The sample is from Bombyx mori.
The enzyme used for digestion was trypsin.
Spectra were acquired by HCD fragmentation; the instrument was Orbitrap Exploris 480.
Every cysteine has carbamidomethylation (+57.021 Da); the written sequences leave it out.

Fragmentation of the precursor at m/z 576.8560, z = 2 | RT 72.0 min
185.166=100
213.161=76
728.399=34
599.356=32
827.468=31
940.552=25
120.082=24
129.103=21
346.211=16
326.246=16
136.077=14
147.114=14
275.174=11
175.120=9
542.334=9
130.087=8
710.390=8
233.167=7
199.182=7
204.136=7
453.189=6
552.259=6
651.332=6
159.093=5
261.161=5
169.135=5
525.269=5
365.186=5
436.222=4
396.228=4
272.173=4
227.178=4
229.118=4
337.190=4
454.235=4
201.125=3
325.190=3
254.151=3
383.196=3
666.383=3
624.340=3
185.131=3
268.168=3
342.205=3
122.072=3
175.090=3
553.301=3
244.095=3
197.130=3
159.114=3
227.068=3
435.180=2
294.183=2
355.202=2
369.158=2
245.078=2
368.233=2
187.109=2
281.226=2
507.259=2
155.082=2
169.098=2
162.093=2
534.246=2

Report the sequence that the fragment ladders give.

The precursor ion (m/z 576.8560, charge 2+) has a neutral mass of 1151.697 Da.

y series (read from the C-terminus; start 19.018, water plus a proton):
y1 147.114: +128.096 = K
y2 204.136: +57.022 = G
y3 275.174: +71.038 = A
y4 346.211: +71.037 = A
y6 542.334: +196.123 = a gap, perhaps P + V
y7 599.356: +57.022 = G
y8 728.399: +129.043 = E
y9 827.468: +99.069 = V
y10 940.552: +113.084 = L/I
From the last y ion up to MH+: 212.15 = a gap, perhaps L/I + V

The b ions, taken from the N-terminus, build up from a proton (1.007):
b2 213.161: +212.154 = a gap, perhaps L/I + V
b3 326.246: +113.085 = L/I

These singly charged ions give only part of the sequence: <gap 212.154>LVEG<gap 196.123>AAGK. Each L may be isoleucine.

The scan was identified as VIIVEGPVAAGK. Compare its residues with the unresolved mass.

212.154 Da is VI, whose residues add up to 212.152.
196.123 Da is PV, whose residues add up to 196.121.
The whole peptide comes to 1151.691 Da, against 1151.697 measured.

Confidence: very strong, 99%
Assigned peaks: 147.114 -> y1; 204.136 -> y2; 275.174 -> y3; 346.211 -> y4; 542.334 -> y6; 599.356 -> y7; 728.399 -> y8; 827.468 -> y9; 940.552 -> y10; 213.161 -> b2; 326.246 -> b3; 129.103 -> y1-H2O; 130.087 -> y1-NH3; 187.109 -> y2-NH3; 710.390 -> y8-H2O; 185.166 -> a2; 155.082 -> GP internal; 169.135 -> PV-CO internal; 197.130 -> PV internal; 199.182 -> II-CO internal; 201.125 -> VE-CO internal; 227.178 -> II internal; 229.118 -> VE internal; 254.151 -> GPV internal; 268.168 -> PVA internal; 325.190 -> GPVA internal; 342.205 -> IVE internal; 383.196 -> VEGP internal; 396.228 -> PVAAG internal